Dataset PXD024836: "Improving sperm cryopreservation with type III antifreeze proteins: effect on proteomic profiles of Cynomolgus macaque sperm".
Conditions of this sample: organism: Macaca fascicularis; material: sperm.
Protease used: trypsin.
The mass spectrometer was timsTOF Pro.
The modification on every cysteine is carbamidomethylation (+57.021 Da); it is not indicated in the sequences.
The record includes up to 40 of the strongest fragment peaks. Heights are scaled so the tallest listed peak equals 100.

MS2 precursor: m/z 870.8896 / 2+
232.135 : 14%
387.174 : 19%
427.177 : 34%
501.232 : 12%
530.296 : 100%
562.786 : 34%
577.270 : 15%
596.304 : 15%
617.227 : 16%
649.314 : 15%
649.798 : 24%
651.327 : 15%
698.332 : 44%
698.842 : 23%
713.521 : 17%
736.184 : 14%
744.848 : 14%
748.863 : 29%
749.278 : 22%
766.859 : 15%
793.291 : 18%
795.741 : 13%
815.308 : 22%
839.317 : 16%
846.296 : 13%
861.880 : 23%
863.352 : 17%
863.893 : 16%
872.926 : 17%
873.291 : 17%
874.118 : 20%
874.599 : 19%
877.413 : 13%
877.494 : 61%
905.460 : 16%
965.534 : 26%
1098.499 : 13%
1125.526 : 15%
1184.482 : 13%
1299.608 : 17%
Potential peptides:
1) DETVGDCSPHIANIGR (good)
PTMs: only the fixed ones
Calculated monoisotopic mass: 1739.7897 Da
Intensity explained: 42%
Precursor neutral mass: 1739.765 Da
Annotated peaks:
y2: 232.135
y5: 530.296
y8: 877.494
y10^2+: 562.786
y13^2+: 698.332
y14^2+: 748.863
b6: 617.227
b4-H2O: 427.177
b8-H2O: 846.296
parent-H2O^2+: 861.880